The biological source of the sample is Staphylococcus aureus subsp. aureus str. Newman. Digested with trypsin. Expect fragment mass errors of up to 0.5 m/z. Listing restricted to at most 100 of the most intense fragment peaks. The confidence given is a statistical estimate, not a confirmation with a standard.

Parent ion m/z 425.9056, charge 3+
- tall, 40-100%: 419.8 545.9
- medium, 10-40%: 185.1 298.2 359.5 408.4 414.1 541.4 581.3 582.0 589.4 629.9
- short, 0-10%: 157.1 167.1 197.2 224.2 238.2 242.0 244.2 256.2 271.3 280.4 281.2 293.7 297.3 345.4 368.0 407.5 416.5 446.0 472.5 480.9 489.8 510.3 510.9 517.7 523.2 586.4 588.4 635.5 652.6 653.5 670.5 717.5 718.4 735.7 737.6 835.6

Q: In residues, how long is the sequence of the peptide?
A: Number of residues: 10.

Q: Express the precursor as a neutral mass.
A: 1274.695 Da, which is the difference m/z − 1.00728 multiplied by 3.

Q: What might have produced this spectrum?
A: QLK[Label:13C(6)15N(2)]DIENEIR[Label:13C(6)15N(4)], firm

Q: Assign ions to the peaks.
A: 545.9: b9++, 419.8: p-H2O+++, 541.4: y4, 298.2: y2, 185.1: y1, 589.4: b5-NH3, 359.5: b6-H2O++, 480.9: b8-H2O++, 416.5: b7-H2O++, 281.2: y2-NH3, 718.4: b6-NH3, 271.3: y4++, 489.8: b8++, 523.2: y4-H2O, 670.5: y5, 588.4: b5-H2O

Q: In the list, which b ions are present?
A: b8 and b9.

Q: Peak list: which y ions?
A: y1, y2, y4 and y5.

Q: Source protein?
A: Uncharacterized protein (NWMN_2160, A0A0H3KI87), residues 37 to 46.